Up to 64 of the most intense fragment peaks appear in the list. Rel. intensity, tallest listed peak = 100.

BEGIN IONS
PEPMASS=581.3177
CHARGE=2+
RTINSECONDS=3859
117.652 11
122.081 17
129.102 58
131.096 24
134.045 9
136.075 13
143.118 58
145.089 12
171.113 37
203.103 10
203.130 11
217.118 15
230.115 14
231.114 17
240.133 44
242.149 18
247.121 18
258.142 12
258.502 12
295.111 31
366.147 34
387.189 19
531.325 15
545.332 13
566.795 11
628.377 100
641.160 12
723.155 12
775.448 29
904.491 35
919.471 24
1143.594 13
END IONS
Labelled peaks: 531.33 y5 | 628.38 y6 | 775.45 y7 | 904.49 y8 | 258.14 b2 | 387.19 b3 | 240.13 b2-H2O
Sequence: EKEFPGTVVR
Certainty: 0.90
Modified residues: none; Chemical formula: C52H84N14O16; Theoretical neutral mass: 1160.6190 Da; Bond coverage: 4 of 9; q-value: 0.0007; Protein match: 23 kDa subunit of oxygen evolving system of photosystem II (LOC112288622, A0A2K1JUF3); Protein positions: 123-132; Organism: Physcomitrium patens; Neutral mass: 1160.621 Da; Residues the ladder does not order: E1-K2, G6-R10

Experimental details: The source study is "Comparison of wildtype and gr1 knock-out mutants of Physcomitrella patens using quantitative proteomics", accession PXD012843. Sample organism: Physcomitrium patens. Sample conditions: material: protonema; treatment: high light; time: 1 h; mixed genotypes: wild type background (plastid roGFP2 sensor line) and gr1 knockout. Protease: trypsin. For these measurements the instrument was Q Exactive and fragmentation was done by HCD.